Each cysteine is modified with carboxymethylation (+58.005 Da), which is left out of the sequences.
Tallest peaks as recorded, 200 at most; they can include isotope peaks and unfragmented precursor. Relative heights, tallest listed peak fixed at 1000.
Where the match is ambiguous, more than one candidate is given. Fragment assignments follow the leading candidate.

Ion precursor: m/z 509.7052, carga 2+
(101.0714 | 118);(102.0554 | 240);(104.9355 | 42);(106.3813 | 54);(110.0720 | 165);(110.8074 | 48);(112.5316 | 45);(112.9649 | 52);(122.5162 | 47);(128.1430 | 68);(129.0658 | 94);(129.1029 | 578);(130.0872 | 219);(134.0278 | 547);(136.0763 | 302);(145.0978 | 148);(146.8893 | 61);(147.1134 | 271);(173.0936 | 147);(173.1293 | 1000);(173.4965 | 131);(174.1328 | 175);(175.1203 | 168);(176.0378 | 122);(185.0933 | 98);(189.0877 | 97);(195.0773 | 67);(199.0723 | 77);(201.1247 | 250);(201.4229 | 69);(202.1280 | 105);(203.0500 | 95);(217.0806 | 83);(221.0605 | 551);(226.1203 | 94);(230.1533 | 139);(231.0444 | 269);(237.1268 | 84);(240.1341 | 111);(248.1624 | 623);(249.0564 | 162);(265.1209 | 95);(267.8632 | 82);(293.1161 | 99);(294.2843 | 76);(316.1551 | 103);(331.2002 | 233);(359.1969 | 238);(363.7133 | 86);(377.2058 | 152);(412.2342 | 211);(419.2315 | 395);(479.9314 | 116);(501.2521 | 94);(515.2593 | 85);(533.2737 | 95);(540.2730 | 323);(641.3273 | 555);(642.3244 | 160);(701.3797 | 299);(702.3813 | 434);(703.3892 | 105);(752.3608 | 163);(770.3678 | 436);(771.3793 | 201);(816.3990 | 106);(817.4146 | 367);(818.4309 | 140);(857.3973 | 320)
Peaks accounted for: y(2) at 248.16, y(1)-H2O at 129.10, y(5) at 641.33, a(2) at 221.06, a(1) at 134.03, y(6) at 770.37, y(4) at 540.27, y(7) at 857.40, Y immonium at 136.08, y(1) at 147.11, b(2)-H2O at 231.04, E immonium at 102.06, y(3)-H2O at 359.20, y(1)-NH3 at 130.09, y(6)-H2O at 752.36, b(2) at 249.06, y(3) at 377.21, y(2)-H2O at 230.15
Rank 1: CSETYETK, 99%
Mass error: -0.2 ppm | Intensity explained: 45% | Neutral mass: 1017.396 Da

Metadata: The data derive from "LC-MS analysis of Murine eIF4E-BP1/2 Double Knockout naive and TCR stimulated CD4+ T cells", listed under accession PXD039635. In terms of species, the sample is from Mus musculus. For digestion, trypsin was used. Instrument used: Orbitrap Fusion.